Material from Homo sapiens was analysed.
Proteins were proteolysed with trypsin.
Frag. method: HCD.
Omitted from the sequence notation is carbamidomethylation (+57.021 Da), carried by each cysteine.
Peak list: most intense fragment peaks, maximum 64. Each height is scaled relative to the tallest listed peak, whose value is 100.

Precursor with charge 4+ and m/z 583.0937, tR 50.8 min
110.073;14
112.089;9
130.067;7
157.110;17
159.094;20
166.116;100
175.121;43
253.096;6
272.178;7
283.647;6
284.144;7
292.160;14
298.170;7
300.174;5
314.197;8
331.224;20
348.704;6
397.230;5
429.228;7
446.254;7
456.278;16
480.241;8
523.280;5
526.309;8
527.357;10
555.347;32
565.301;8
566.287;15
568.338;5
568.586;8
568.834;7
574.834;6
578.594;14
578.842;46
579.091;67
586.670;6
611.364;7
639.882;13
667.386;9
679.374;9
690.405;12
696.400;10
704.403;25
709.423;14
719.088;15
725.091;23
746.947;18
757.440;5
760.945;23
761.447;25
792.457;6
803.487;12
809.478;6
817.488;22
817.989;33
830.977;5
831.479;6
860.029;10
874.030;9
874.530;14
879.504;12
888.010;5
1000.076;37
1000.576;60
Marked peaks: 110.073 imm(H) | 112.089 imm(R-NH3) | 157.110 y1-H2O | 159.094 imm(W) | 166.116 y2 2+ | 175.121 y1 | 253.096 internal HD | 272.178 internal WL-CO | 283.647 y4-NH3 2+ | 292.160 y4 2+ | 300.174 internal WL | 314.197 y2-NH3 | 331.224 y2 | 348.704 y5 2+ | 429.228 y3-NH3 | 446.254 y3 | 456.278 b3 | 526.309 b8 2+ | 555.347 b4 | 565.301 y4-H2O | 566.287 y4-NH3 | 578.594 parent-H2O 4+ | 578.842 parent-NH3 4+ | 579.091 parent-NH3 4+ isotope | 611.364 b10 2+ | 639.882 y10 2+ | 679.374 y5-NH3 | 696.400 y5 | 704.403 b11 2+ | 709.423 b6 | 719.088 b17 3+ | 725.091 y17 3+ | 760.945 b12 2+ | 761.447 b12 2+ isotope | 792.457 y6-NH3 | 809.478 y6 | 817.488 b13 2+ | 817.989 b13 2+ isotope | 830.977 y13-NH3 2+ | 831.479 y13-NH3 2+ isotope | 874.030 b14 2+ | 874.530 b14 2+ isotope | 879.504 y14-NH3 2+ | 888.010 y14 2+ | 1000.076 b16 2+ | 1000.576 b16 2+ isotope
Potential peptides:
1. RWLVPGWRLGWILIHDRR, 0.99
Calculated monoisotopic mass: 2328.3232 Da
Share of listed intensity explained: 86%
Neutral mass: 2328.346 Da
Stretches of unproven order: W2-L3, P5-G6, W7-R8, L9-G10